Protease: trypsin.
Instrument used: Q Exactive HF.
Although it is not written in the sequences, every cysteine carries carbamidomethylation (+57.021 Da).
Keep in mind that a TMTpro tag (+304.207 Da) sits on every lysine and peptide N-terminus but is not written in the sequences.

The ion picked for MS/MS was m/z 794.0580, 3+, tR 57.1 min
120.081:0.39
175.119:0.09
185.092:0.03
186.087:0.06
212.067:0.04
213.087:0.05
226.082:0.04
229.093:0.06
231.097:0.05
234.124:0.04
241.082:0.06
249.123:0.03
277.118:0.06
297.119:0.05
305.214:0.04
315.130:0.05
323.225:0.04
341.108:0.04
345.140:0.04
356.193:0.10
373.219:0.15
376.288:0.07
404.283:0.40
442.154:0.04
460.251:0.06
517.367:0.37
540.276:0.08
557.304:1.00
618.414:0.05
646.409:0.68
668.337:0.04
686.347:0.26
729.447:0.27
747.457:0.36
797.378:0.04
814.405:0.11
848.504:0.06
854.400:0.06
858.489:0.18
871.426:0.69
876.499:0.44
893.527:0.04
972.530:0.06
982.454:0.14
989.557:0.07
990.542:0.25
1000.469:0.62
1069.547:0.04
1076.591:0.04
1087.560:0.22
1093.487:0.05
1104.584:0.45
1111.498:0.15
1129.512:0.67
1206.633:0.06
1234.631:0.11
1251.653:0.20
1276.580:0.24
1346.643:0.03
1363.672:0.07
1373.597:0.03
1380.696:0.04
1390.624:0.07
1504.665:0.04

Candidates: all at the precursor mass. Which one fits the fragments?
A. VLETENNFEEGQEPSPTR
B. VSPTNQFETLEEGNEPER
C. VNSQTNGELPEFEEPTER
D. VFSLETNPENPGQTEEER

Candidate A: VLETENNFEEGQEPSPTR. Matches (b and y ions) = 21 for A, 2 for B, 2 for C and 2 for D.

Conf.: near certain, 99%
Labelled peaks: {"120.08": "immonium F", "175.12": "y1", "185.09": "int(PS)", "186.09": "int(GQ)", "213.09": "int(ET-H2O)", "229.09": "int(NN)", "231.10": "int(ET)", "249.12": "int(FE-CO)", "277.12": "int(FE)", "297.12": "int(EGQ-H2O)", "305.21": "tag ion", "315.13": "int(EGQ)", "345.14": "int(TEN)", "356.19": "y3-NH3", "373.22": "y3", "376.29": "a1", "404.28": "b1", "460.25": "y4", "517.37": "b2", "540.28": "y5-NH3", "557.30": "y5", "618.41": "a3", "646.41": "b3", "668.34": "y6-H2O", "686.35": "y6", "729.45": "b4-H2O", "747.46": "b4", "797.38": "y7-NH3", "814.41": "y7", "848.50": "a5", "854.40": "y8-NH3", "858.49": "b5-H2O", "871.43": "y8", "876.50": "b5", "972.53": "b6-H2O", "982.45": "y9-H2O", "990.54": "b6", "1000.47": "y9", "1076.59": "a7", "1087.56": "b7-NH3", "1104.58": "b7", "1111.50": "y10-H2O", "1129.51": "y10", "1234.63": "b8-NH3", "1251.65": "b8", "1276.58": "y11", "1363.67": "b9-NH3", "1373.60": "y12-NH3", "1380.70": "b9", "1390.62": "y12", "1504.67": "y13"}